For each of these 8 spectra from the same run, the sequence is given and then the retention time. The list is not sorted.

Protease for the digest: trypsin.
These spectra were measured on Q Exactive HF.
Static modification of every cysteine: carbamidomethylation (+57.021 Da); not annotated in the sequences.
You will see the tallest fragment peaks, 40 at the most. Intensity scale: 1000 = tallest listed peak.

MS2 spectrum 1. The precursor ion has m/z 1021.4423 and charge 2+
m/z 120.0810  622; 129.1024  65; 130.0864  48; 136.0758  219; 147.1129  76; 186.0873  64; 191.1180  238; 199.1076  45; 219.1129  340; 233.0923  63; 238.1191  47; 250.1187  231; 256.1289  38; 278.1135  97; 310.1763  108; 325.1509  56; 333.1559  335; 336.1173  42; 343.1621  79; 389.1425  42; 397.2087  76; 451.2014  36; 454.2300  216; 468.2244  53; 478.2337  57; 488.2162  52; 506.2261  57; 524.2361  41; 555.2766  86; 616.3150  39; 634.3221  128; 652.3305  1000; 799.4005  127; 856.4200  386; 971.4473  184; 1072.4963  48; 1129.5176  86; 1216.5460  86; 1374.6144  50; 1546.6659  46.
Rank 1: FANYGDGTSGTN[+0.9840]GFPTGSYK (0.99)
Fragment assignments: 120.0810 Imm-F | 129.1024 y1-H2O | 130.0864 y1-NH3 | 136.0758 Imm-Y | 147.1129 y1 | 186.0873 int AN | 191.1180 a2 | 199.1076 int PT | 219.1129 b2 | 238.1191 int PTG-H2O | 250.1187 int NY-CO | 256.1289 int PTG | 278.1135 int NY | 310.1763 y2 | 333.1559 b3 | 336.1173 int YGD | 343.1621 int PTGS | 397.2087 y3 | 454.2300 y4 | 506.2261 int PTGSY | 555.2766 y5 | 634.3221 y6-H2O | 652.3305 y6 | 799.4005 y7 | 856.4200 y8 | 971.4473 y9 | 1072.4963 y10 | 1129.5176 y11 | 1216.5460 y12 | 1374.6144 y14 | 1546.6659 y16
RT: 47.3 min

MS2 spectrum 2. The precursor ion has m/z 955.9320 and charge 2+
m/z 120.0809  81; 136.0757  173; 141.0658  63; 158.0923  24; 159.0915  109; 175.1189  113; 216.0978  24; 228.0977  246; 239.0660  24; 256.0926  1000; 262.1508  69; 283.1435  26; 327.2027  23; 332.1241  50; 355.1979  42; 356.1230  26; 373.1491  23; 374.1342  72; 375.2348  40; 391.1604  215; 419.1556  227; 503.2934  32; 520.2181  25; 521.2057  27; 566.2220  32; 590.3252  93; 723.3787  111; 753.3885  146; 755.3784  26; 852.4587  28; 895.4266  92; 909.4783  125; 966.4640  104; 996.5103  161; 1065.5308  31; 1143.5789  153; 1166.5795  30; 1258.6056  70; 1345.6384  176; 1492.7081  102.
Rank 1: [+26.0157]-NDYFSDFSGVYSQISR (0.85)
Fragment assignments: 120.0809 Imm-F | 136.0757 Imm-Y | 141.0658 b1 | 158.0923 y1-NH3 | 175.1189 y1 | 216.0978 int SQ | 228.0977 a2 | 239.0660 b2-NH3 | 256.0926 b2 | 262.1508 y2 | 375.2348 y3 | 391.1604 a3 | 419.1556 b3 | 503.2934 y4 | 566.2220 b4 | 590.3252 y5 | 753.3885 y6 | 852.4587 y7 | 909.4783 y8 | 996.5103 y9 | 1143.5789 y10 | 1258.6056 y11 | 1345.6384 y12 | 1492.7081 y13
RT: 74.6 min

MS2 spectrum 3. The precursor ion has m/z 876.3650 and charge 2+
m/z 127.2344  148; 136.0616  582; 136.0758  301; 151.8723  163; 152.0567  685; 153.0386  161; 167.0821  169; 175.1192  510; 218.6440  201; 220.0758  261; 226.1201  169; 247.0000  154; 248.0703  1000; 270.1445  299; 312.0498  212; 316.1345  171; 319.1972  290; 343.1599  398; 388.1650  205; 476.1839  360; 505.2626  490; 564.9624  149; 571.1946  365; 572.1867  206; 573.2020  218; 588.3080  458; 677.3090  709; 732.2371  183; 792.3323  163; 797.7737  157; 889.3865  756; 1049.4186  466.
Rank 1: SCLDNICPN[+0.9840]GDADTAK (0.99)
Fragment assignments: 220.0758 a2 | 248.0703 b2 | 319.1972 y3 | 343.1599 int LDN | 388.1650 y8-NH3++ | 476.1839 b4 | 505.2626 y5 | 571.1946 int PN[+0.9840]GDAD | 573.2020 b5-NH3 | 677.3090 y7 | 792.3323 y8 | 889.3865 y9 | 1049.4186 y10
RT: 34.8 min

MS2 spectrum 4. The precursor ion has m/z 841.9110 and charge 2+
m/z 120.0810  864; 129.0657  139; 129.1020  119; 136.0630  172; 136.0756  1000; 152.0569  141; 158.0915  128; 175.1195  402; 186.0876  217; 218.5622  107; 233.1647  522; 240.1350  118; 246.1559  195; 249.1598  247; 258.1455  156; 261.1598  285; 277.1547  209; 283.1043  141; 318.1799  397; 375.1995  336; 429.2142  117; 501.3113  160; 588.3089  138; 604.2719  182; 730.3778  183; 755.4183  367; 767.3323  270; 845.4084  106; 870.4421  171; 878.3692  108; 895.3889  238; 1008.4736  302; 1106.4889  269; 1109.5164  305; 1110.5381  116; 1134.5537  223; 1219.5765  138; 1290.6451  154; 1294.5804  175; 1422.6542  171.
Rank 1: FLGAGQTLQYNDEAR (0.99)
Fragment assignments: 120.0810 Imm-F | 129.0657 int GA | 136.0756 Imm-Y | 158.0915 y1-NH3 | 175.1195 y1 | 186.0876 int GQ | 233.1647 a2 | 246.1559 y2 | 261.1598 b2 | 318.1799 b3 | 375.1995 y3 | 604.2719 y5 | 767.3323 y6 | 878.3692 y7-NH3 | 895.3889 y7 | 1008.4736 y8 | 1109.5164 y9 | 1219.5765 y10-H2O | 1294.5804 y11 | 1422.6542 y13
RT: 45.3 min

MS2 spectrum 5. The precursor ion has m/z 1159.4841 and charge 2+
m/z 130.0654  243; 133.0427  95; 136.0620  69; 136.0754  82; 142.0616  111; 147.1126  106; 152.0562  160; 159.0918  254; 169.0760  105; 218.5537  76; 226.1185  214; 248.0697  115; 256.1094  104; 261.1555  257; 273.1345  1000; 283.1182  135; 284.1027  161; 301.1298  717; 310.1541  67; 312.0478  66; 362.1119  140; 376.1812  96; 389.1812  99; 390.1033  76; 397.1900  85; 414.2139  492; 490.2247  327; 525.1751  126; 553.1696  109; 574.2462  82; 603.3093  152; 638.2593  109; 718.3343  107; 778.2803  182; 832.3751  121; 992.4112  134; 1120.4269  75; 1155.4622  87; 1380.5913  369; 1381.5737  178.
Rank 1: NWICSNYPQYCNDINN[+0.9840]GGK (0.98)
Fragment assignments: 133.0427 Imm-C(cam) | 136.0754 Imm-Y | 147.1126 y1 | 159.0918 Imm-W | 226.1185 int PQ | 248.0697 int CS | 261.1555 y3 | 273.1345 a2 | 283.1182 b2-H2O | 284.1027 b2-NH3 | 301.1298 b2 | 362.1119 int CSN | 376.1812 y4 | 389.1812 int YPQ | 397.1900 b3-NH3 | 414.2139 b3 | 490.2247 y5 | 525.1751 int CSNY | 553.1696 int YCND | 574.2462 b4 | 603.3093 y6 | 718.3343 y7 | 778.2803 int PQYCND | 832.3751 y8 | 992.4112 y9 | 1155.4622 y10 | 1380.5913 y12
RT: 51.5 min

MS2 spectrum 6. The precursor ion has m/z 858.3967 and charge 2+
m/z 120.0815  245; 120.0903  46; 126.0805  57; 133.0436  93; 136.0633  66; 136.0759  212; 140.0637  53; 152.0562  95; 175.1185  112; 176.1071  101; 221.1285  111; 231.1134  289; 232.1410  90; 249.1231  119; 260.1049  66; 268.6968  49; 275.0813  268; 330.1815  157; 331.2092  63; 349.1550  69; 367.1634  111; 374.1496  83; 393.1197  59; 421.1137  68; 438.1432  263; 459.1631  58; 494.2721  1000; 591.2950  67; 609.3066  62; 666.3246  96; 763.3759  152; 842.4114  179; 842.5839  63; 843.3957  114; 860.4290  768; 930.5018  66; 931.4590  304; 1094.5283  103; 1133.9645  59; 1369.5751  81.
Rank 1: FTVCNYAPPGN[+0.9840]YVGR (0.99)
Fragment assignments: 120.0815 Imm-F | 133.0436 Imm-C(cam) | 136.0759 Imm-Y | 175.1185 y1 | 221.1285 a2 | 231.1134 b2-H2O | 232.1410 y2 | 249.1231 b2 | 260.1049 int VC | 275.0813 int CN | 330.1815 b3-H2O | 331.2092 y3 | 367.1634 int PPGN[+0.9840] | 374.1496 int VCN | 438.1432 int CNY | 494.2721 y4 | 609.3066 y5 | 666.3246 y6 | 763.3759 y7 | 843.3957 y8-NH3 | 860.4290 y8 | 931.4590 y9 | 1094.5283 y10
RT: 51.0 min

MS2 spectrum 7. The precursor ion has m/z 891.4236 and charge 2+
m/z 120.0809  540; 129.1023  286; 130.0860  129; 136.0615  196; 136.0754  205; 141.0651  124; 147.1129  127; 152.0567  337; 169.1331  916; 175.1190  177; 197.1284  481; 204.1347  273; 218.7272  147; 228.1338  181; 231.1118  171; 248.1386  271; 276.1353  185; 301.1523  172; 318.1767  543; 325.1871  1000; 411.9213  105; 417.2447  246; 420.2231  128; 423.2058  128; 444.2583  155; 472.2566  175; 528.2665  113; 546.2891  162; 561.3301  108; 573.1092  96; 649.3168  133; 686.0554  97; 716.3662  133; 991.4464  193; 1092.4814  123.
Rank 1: PVQFFATSDNEEVNGK (0.99)
Fragment assignments: 120.0809 Imm-F | 129.1023 y1-H2O | 130.0860 y1-NH3 | 147.1129 y1 | 169.1331 a2 | 197.1284 b2 | 204.1347 y2 | 228.1338 int VQ | 248.1386 int QF-CO | 276.1353 int QF | 301.1523 y3-NH3 | 318.1767 y3 | 325.1871 b3 | 417.2447 y4 | 423.2058 int QFF | 444.2583 a4 | 472.2566 b4 | 546.2891 y5 | 1092.4814 y10
RT: 46.8 min

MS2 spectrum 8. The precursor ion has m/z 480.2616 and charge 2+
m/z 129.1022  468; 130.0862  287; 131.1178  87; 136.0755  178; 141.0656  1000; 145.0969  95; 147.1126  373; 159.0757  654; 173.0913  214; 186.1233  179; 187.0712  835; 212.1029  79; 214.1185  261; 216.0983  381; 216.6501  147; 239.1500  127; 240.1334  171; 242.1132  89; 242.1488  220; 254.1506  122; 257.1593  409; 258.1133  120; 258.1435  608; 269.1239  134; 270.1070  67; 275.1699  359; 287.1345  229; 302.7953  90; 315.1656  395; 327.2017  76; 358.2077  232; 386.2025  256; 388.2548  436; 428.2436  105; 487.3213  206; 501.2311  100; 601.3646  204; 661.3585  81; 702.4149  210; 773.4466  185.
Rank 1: ADATNVIQK (0.99)
Fragment assignments: 129.1022 y1-H2O | 130.0862 y1-NH3 | 145.0969 int AT-CO | 147.1126 y1 | 159.0757 a2 | 173.0913 int AT | 186.1233 int NV-CO | 187.0712 b2 | 214.1185 int NV | 216.0983 int TN | 242.1488 int IQ | 257.1593 y2-H2O | 258.1435 y2-NH3 | 269.1239 int ATN-H2O | 275.1699 y2 | 287.1345 int ATN | 315.1656 int TNV | 327.2017 int NVI | 386.2025 int ATNV | 388.2548 y3 | 487.3213 y4 | 601.3646 y5 | 702.4149 y6 | 773.4466 y7
RT: 18.6 min